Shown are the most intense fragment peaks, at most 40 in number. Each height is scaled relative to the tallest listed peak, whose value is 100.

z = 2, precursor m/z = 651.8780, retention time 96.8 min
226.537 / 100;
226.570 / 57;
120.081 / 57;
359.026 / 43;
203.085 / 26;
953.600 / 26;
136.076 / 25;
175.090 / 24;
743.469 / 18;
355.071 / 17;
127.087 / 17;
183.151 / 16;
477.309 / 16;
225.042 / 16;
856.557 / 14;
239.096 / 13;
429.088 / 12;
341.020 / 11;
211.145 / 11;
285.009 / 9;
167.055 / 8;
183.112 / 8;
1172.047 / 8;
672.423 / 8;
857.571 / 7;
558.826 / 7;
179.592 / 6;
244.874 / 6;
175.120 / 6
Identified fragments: immonium F (120.08), a2 (175.09), b2 (203.09), y9^2 (477.31), y6 (672.42), y7 (743.47), y8 (856.56), y9 (953.60)
Ranked matches:
- AMFPLALEVLAK, 0.90
Modified residues: none
Chemical formula: C62H103N13O15S
Error: -0.2 ppm
Source protein: Uncharacterized protein (FOMPIDRAFT_1164416, S8FLH8)
Neutral mass: 1301.741 Da
Order not shown by the fragments: A1-M2, L7-K12

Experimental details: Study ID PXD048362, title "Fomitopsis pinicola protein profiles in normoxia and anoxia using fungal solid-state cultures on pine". Sample species: Fomitopsis pinicola. Digestion of the proteins employed trypsin. Data were collected on Orbitrap Exploris 480.